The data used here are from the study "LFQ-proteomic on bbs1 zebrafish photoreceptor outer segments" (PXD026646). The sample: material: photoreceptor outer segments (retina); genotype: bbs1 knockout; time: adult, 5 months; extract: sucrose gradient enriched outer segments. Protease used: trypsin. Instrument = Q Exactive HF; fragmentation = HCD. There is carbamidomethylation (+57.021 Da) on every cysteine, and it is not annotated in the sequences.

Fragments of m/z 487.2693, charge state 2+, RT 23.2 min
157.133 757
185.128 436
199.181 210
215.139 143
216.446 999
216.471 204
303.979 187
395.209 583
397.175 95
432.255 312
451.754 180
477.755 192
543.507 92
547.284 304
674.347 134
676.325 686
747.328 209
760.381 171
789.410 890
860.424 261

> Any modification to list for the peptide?
No, there is none to report.

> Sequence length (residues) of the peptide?
Residue count: 8.

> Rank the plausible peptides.
  ALLEDERK (prob. 0.99)

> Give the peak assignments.
789.410 -> y6; 157.133 -> a2; 676.325 -> y5; 395.209 -> y6²⁺; 185.128 -> b2; 432.255 -> y3; 547.284 -> y4; 451.754 -> y7²⁺

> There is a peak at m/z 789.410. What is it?
The m/z 789.410 peak is y6, meaning the last 6 residues (LEDERK), charge 1+.

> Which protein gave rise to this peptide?
Moesin a (msna, Q66I42), residues 321 to 328.

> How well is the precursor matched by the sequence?
The error is 0.0 ppm, given a calculated m/z of 487.2693.